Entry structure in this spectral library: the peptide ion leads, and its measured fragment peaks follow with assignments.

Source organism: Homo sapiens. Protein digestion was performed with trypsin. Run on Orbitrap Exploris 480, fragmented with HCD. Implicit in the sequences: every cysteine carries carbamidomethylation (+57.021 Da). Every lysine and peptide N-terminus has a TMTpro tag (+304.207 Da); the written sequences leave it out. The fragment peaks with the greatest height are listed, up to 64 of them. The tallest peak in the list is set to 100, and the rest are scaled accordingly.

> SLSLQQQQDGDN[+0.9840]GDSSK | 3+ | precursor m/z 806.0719
[112.051,12] | [112.087,5] | [136.062,19] | [146.092,8] |
[152.057,21] | [157.061,5] | [158.092,10] | [173.056,5] |
[175.119,33] | [184.108,5] | [198.087,5] | [212.103,24] |
[230.170,20] | [239.114,7] | [240.098,16] | [254.114,5] |
[257.125,8] | [283.140,16] | [288.082,5] (int(DGD)) | [289.097,5] |
[305.215,17] (intact tag) | [333.188,38] | [351.130,5] | [390.304,7] |
[392.246,13] (b_1) | [418.299,42] | [451.320,21] (y_1) | [487.320,7] (b_2-H2O) |
[505.330,13] (b_2) | [538.352,12] (y_2) | [574.352,16] (b_3-H2O) | [578.329,13] |
[592.363,41] (b_3) | [620.257,18] | [625.384,19] (y_3) | [677.454,6] (a_4) |
[687.438,8] (b_4-H2O) | [705.448,27] (b_4) | [706.388,15] | [719.325,9] (y_11-H2O²⁺) |
[720.329,11] | [728.341,5] | [740.412,10] (y_4) | [770.361,9] |
[771.345,14] | [774.422,6] | [788.372,86] | [789.357,100] |
[791.364,9] | [797.432,14] (y_5) | [833.505,25] (b_5) | [906.412,5] |
[912.460,10] (y_6) | [961.565,10] (b_6) | [986.434,6] | [1001.459,21] |
[1002.461,31] | [1003.462,39] | [1070.482,6] | [1084.507,5] (y_8) |
[1117.488,5] | [1118.489,7] | [1184.523,5] | [1185.520,6]
Assignment confidence: high, 99%